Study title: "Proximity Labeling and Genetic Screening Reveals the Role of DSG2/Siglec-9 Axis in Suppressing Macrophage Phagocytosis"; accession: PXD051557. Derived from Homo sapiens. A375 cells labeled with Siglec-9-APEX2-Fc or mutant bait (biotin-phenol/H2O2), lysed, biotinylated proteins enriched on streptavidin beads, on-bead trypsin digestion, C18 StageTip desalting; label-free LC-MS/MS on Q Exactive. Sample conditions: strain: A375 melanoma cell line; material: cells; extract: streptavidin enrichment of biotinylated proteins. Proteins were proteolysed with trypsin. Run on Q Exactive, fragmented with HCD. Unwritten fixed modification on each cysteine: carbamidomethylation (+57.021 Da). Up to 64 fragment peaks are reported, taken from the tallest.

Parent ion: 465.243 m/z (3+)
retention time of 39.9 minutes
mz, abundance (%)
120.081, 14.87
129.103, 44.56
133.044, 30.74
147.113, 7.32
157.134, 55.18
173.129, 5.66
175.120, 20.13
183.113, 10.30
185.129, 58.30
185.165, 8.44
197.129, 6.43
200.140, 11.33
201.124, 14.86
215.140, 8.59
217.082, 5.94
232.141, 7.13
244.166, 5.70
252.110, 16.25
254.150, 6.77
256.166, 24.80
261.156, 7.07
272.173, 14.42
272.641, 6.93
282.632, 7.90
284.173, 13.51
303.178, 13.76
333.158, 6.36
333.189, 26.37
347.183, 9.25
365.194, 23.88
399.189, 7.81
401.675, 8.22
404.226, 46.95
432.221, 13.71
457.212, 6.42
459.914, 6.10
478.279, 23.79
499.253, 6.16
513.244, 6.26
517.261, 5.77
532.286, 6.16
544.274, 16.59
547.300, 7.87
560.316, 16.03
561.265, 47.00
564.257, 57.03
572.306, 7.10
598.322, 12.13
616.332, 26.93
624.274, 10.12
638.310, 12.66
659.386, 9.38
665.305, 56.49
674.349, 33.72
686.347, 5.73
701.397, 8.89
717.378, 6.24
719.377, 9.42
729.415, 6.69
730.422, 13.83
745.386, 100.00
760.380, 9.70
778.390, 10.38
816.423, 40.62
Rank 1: AKSETVLTCATGR
P(correct): 99%
PTMs: only the fixed ones; Theoretical neutral mass: 1392.7031 Da; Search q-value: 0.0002; Order not fixed by the main ion series: A1-K2, S3-T5
Peak annotations: 175.12 -> y1; 232.14 -> y2; 333.19 -> y3; 404.23 -> y4; 564.26 -> y5; 282.63 -> y5²⁺; 665.31 -> y6; 333.16 -> y6²⁺; 778.39 -> y7; 200.14 -> b2; 517.26 -> b5; 616.33 -> b6; 729.42 -> b7; 760.38 -> y7-H2O; 183.11 -> b2-NH3; 399.19 -> b4-NH3; 499.25 -> b5-H2O; 598.32 -> b6-H2O; 133.04 -> imm. C(cam)